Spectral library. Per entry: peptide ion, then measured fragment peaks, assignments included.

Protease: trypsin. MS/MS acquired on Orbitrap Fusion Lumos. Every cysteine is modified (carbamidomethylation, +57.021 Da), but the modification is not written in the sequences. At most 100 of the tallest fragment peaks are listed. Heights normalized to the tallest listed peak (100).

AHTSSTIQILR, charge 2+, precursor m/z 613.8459
129.102 1
136.076 6
136.087 3
146.060 1
164.082 2
166.061 8
175.119 7 y1
181.109 12 a2
191.082 1
192.077 13
209.103 57 b2
233.093 4
234.145 4
239.114 5 int(HT)
242.151 1 int(IQ)
244.093 2
248.115 5
250.119 13
261.088 2
266.125 1
271.177 2 y2-NH3
278.114 2
288.203 2 y2
292.141 2 b3-H2O
310.152 8 b3
345.177 2
355.126 1
359.156 1
363.188 2
401.288 2 y3
407.156 1
464.235 6
472.240 1
512.321 1 y4-NH3
529.231 1
529.347 4 y4
577.320 2
642.431 4 y5
680.332 1 b7-H2O
688.354 2
705.379 2
743.477 7 y6
808.399 1 b8-H2O
820.406 8
830.510 15 y7
899.530 3 y8-H2O
917.547 57 y8
931.433 4
943.530 1
949.450 12
956.557 1
974.564 8
982.566 2
988.585 1
1000.579 21 y9-H2O
1018.589 100 y9
1028.574 8
1099.612 1
1119.630 3
1122.493 5
1137.639 25 y10-H2O
1155.662 8
1173.635 3
1191.652 7
1208.677 18
1226.676 2
Confidence: very strong

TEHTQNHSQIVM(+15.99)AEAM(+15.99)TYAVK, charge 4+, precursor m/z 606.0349
173.092 1 int(AE-CO)
175.119 1
191.085 1 int(M(+15.99)A-CO)
201.087 3 int(AE)
203.103 3 a2
216.098 1 int(SQ)
219.080 3 int(M(+15.99)A)
231.098 2 b2
235.108 1 b4++
237.123 1 int(TY-CO)
246.181 4 y2
247.110 2 int(VM(+15.99))
265.119 2 int(TY)
284.123 1
302.116 1 int(AM(+15.99)T-H2O)
317.219 5 y3
318.147 2 int(VM(+15.99)A)
320.127 1 int(AM(+15.99)T)
336.155 4 int(TYA)
346.088 2
348.123 1 int(M(+15.99)AE)
353.158 1 int(HSQ)
368.157 4 b3
402.177 1
412.155 2 int(M(+15.99)TY)
419.192 2
459.198 3 b8-H2O++
467.900 2
469.205 2 b4
480.283 6 y4
483.191 2 int(AM(+15.99)TY)
490.231 2
509.234 1
514.226 2
514.715 2
536.224 1
571.274 2
581.329 10 y5
588.282 2
653.342 3
664.364 6 y6-CH4SO
711.308 2 b6
728.364 8 y6
735.402 17 y7-CH4SO
766.427 3
781.388 3 y7-H2O
799.400 22 y7
809.392 1
812.364 1
815.371 5
820.369 2 a7
833.371 8
838.485 1
846.439 2
847.399 2
848.374 7 b7
851.475 1
864.438 4
899.457 1
910.436 4 y8-H2O
917.408 1
918.444 2
928.443 5 y8
935.404 6 b8
935.451 5
946.451 8
952.421 5
960.471 1
963.446 1
999.476 5 y9
1034.558 1
1035.464 10 a9
1045.456 39 b9-H2O
1063.455 90 b9
1083.516 1
1130.516 4
1148.536 35
1158.530 9 b10-H2O
1176.538 100 b10
1192.538 6
1210.558 9
1247.613 10 a11
1257.599 6 b11-H2O
1275.603 43 b11
1358.648 4 b12-CH4SO
1404.622 3 b12-H2O
1422.643 36 b12
1493.678 13 b13
1558.714 3 b14-CH4SO
1590.812 3
1622.718 3 b14
Confidence: very strong

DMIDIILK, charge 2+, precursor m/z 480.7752
102.055 3
104.053 7 Imm-M
110.072 8
116.071 1
120.081 9
126.055 2
129.102 12 y1-H2O
130.087 7 y1-NH3
136.076 6
143.118 2
147.113 19 y1
153.066 9
155.081 1
157.134 7
158.092 2
159.059 3
159.077 1
169.133 3
171.076 85
171.113 3
173.129 2
175.119 17
183.113 3
183.149 4
185.129 5
197.129 4
199.144 3
199.182 4 int(II-CO)
201.124 10 int(ID-CO)
209.129 2
211.145 8
217.137 6
219.080 100 a2
226.120 3
226.156 4
227.176 8 int(II)
229.064 8 b2-H2O
229.119 25 int(ID)
231.113 1
233.091 1
242.185 5 y2-H2O
244.130 2
247.075 25 b2
254.150 6
260.197 39 y2
261.158 3
263.104 3
267.109 4
271.177 3
272.163 3
283.144 2
311.146 2
314.207 3
317.175 4
324.227 3
333.196 3
342.202 72 int(IDI)
351.214 2
352.195 3
360.163 4 b3
373.281 24 y3
382.200 2
427.290 8
455.286 30 int(IDII)
459.204 3
463.190 4
475.184 3 b4
476.227 5
486.364 21 y4
575.292 13
601.390 59 y5
614.290 4
633.278 3
651.289 2
685.326 6
688.385 3
714.472 75 y6
775.408 23
829.427 3
846.442 15
Confidence: very strong